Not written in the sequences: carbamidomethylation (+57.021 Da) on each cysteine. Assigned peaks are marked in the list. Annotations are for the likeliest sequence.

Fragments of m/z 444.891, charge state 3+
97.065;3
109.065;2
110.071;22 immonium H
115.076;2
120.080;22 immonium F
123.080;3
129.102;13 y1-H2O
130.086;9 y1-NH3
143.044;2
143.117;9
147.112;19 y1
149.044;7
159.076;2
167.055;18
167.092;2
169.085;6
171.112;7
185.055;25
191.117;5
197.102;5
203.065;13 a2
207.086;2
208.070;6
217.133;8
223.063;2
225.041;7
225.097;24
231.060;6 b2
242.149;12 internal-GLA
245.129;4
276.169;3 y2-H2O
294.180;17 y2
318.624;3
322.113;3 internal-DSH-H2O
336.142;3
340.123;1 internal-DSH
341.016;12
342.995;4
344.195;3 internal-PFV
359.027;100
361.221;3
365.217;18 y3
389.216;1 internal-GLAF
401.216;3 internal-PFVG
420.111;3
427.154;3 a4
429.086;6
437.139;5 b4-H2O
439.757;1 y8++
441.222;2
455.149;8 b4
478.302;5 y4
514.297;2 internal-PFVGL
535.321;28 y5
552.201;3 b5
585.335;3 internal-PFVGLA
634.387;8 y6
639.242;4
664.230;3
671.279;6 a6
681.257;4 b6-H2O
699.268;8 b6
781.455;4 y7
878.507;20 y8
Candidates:
1. DDSHPFVGLAFK (confident, 99%)
Modifications: none; Molecular formula: C62H89N15O18; Matched intensity: 48%; Cleavages seen: 9 of 11; Protein's organism: Mus musculus

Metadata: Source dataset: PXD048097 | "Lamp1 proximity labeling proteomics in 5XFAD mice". The origin of the sample is Mus musculus. Digestion: trypsin. MS instrument: Q Exactive | fragmentation: HCD.